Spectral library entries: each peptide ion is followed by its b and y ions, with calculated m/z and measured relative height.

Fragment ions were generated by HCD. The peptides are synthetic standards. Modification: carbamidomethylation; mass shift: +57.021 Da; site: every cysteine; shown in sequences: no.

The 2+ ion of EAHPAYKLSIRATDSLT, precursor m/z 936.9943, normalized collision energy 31
338.15 100 = b3; 435.20 2 = b4; 506.24 10 = b5; 669.30 8 = b6;
719.90 5 = y13++; 768.43 35 = y14++; 777.41 15 = b14++; 797.39 2 = b7;
820.92 5 = b15++; 836.95 18 = y15++; 872.47 5 = y16++; 876.48 5 = y8;
877.47 8 = b16++; 910.48 5 = b8; 963.51 12 = y9; 1076.59 15 = y10;
1204.69 15 = y11; 1367.75 12 = y12; 1438.79 10 = y13; 1535.84 55 = y14

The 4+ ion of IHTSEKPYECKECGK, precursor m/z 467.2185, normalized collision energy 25
251.15 38 = b2; 352.20 4 = b3; 364.16 4 = y3; 390.84 38 = y9+++;
391.17 46 = y6++; 493.21 8 = y4; 505.56 8 = y12+++; 537.22 12 = y8++;
539.24 100 = y13+++; 543.27 8 = b9++; 568.27 12 = b5; 573.92 4 = b14+++;
584.93 69 = y14+++; 585.75 73 = y9++; 714.32 4 = y11++; 757.83 4 = y12++

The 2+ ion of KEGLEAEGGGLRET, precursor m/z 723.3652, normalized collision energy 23
120.07 3 = y1; 258.14 30 = b2; 315.17 8 = b3; 405.21 13 = y3;
428.25 30 = b4; 518.29 4 = y4; 557.29 49 = b5; 575.31 11 = y5;
599.31 33 = b12++; 628.33 33 = b6; 632.34 16 = y6; 659.32 26 = y13++;
663.84 71 = b13++; 689.36 100 = y7; 757.37 55 = b7; 814.39 7 = b8;
818.40 54 = y8; 871.42 5 = b9; 889.44 71 = y9; 1018.48 49 = y10;
1041.52 5 = b11; 1131.56 8 = y11; 1188.59 53 = y12; 1317.63 7 = y13

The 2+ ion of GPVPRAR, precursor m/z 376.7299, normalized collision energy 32
155.08 100 = b2; 175.12 37 = y1; 246.16 5 = y2; 250.16 24 = y4++;
254.15 7 = b3; 299.69 4 = y5++; 348.22 13 = y6++; 499.31 39 = y4;
507.30 7 = b5; 578.34 2 = b6; 598.38 7 = y5

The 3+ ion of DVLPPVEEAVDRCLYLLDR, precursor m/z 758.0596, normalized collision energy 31
175.12 12 = y1; 215.10 43 = b2; 328.19 7 = b3; 554.80 4 = y8++;
697.37 3 = y11++; 761.89 3 = y12++; 826.41 7 = y13++; 875.94 6 = y14++;
924.47 43 = y15++; 973.00 100 = y16++; 1029.54 12 = y17++

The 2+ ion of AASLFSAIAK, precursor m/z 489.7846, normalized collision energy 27
143.08 37 = b2; 147.11 3 = y1; 218.15 9 = y2; 230.11 21 = b3;
318.69 4 = y6++; 331.23 4 = y3; 343.20 4 = b4; 375.23 4 = y7++;
402.27 5 = y4; 418.75 4 = y8++; 454.27 2 = y9++; 489.30 33 = y5;
636.37 100 = y6; 749.46 23 = y7; 836.49 67 = y8; 907.52 5 = y9

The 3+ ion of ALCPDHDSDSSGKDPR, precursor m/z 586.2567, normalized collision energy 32
175.12 7 = y1; 185.13 8 = b2; 272.17 100 = y2; 345.16 8 = b3;
373.69 2 = y7++; 572.32 2 = y5; 600.77 7 = y11++; 658.28 3 = y12++;
706.81 18 = y13++; 743.30 10 = b14++; 746.38 1 = y7; 786.82 8 = y14++;
1011.38 1 = b9; 1063.47 3 = y10

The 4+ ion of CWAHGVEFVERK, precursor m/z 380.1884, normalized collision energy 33
147.11 36 = y1; 152.11 8 = y2++; 266.17 16 = y4++; 278.11 4 = b4++;
303.21 23 = y2; 306.62 5 = b5++; 339.70 9 = y5++; 347.12 5 = b2;
367.53 21 = y9+++; 391.21 15 = y10+++; 404.22 10 = y6++; 418.15 4 = b3;
420.68 8 = b7++; 432.26 100 = y3; 482.27 15 = y8++; 531.32 73 = y4;
550.80 12 = y9++; 612.23 8 = b5; 678.39 30 = y5; 711.30 6 = b6;
807.44 15 = y6; 840.35 12 = b7; 963.53 8 = y8

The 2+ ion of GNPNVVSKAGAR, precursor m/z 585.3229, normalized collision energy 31
172.07 5 = b2; 175.12 3 = y1; 303.18 3 = y3; 374.21 6 = y4;
383.17 2 = b4; 394.24 2 = y8++; 451.26 3 = y9++; 482.24 6 = b5;
499.79 100 = y10++; 502.31 3 = y5; 556.81 3 = y11++; 581.30 2 = b6;
589.34 19 = y6; 688.41 30 = y7; 787.48 9 = y8; 901.52 6 = y9;
998.57 8 = y10

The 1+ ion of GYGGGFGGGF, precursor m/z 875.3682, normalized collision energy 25
166.09 6 = y1; 223.11 7 = y2; 278.11 2 = b3; 280.13 11 = y3;
335.14 5 = b4; 337.15 28 = y4; 392.16 13 = b5; 484.22 65 = y5;
539.22 57 = b6; 541.24 36 = y6; 596.25 24 = b7; 598.26 34 = y7;
653.27 28 = b8; 655.28 100 = y8; 710.29 25 = b9; 818.35 8 = y9

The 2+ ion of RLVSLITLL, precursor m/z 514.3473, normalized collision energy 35
132.10 16 = y1; 245.19 28 = y2; 341.73 2 = b6++; 346.23 3 = y3;
369.26 10 = b3; 392.26 20 = b7++; 456.29 10 = b4; 569.38 90 = b5;
682.46 67 = b6; 783.51 100 = b7; 896.59 22 = b8

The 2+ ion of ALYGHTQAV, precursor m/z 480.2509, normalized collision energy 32
118.09 82 = y1; 185.13 100 = b2; 189.12 51 = y2; 317.18 5 = y3;
348.19 2 = b3; 386.19 4 = b7++; 388.19 4 = y7++; 418.23 11 = y4;
444.73 2 = y8++; 542.27 14 = b5; 555.29 29 = y5; 612.31 32 = y6;
643.32 13 = b6; 771.38 31 = b7; 775.37 86 = y7; 842.42 18 = b8;
888.46 4 = y8

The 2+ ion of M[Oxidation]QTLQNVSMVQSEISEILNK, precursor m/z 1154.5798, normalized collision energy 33
147.11 7 = y1; 261.16 46 = y2; 276.10 100 = b2; 374.24 51 = y3;
377.15 63 = b3; 487.32 36 = y4; 490.23 23 = b4; 616.37 18 = y5;
618.29 22 = b5; 703.40 51 = y6; 732.33 18 = b6; 816.48 27 = y7;
831.40 28 = b7; 918.43 7 = b8; 945.53 17 = y8; 1032.56 29 = y9;
1160.62 29 = y10; 1259.68 23 = y11; 1390.72 8 = y12; 1477.76 41 = y13;
1690.87 7 = y15